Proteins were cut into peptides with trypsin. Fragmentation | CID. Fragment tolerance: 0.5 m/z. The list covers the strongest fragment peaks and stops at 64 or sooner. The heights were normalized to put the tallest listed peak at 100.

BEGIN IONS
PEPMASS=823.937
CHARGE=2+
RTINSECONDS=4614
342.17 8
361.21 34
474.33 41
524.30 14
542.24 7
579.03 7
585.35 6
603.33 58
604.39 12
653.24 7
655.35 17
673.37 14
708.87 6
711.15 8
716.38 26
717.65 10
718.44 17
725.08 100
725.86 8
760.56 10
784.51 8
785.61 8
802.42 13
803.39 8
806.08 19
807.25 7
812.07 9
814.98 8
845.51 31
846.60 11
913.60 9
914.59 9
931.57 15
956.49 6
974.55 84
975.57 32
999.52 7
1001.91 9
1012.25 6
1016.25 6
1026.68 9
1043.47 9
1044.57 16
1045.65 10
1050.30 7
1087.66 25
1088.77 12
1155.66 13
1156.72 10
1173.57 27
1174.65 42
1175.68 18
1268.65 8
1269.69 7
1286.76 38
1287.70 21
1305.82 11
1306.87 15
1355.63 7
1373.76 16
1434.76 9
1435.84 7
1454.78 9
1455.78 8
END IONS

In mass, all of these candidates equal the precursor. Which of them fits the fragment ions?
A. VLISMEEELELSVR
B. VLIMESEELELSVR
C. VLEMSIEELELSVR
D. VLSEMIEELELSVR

C. Matching b and y ions: 15 for A, 15 for B, 20 for C and 16 for D.

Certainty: 99%
Interpreted peaks:
ion	m/z
y3	361.21
y4	474.33
y5	603.33
y6	716.38
y7	845.51
y8	974.55
y9	1087.66
y10	1174.65
y11	1305.82
y11^2+	653.24
y12	1434.76
b3	342.17
b6	673.37
b7	802.42
b8	931.57
b9	1044.57
b10	1173.57
b11	1286.76
b12	1373.76
y5-18	585.35
y8-18	956.49
y10-18^2+	579.03
y12-18^2+	708.87
b5-18	542.24
b6-18	655.35
b7-18	784.51
b10-18	1155.66
b11-18	1268.65
b12-18	1355.63
b13-18	1454.78
precursor-18^2+	814.98
y5 13C	604.39
b7 13C	803.39
y7 13C	846.60
y8 13C	975.57
b9 13C	1045.65
y9 13C	1088.77
b10-18 13C	1156.72
y10 13C	1175.68
y12 13C	1435.84
b13-18 13C	1455.78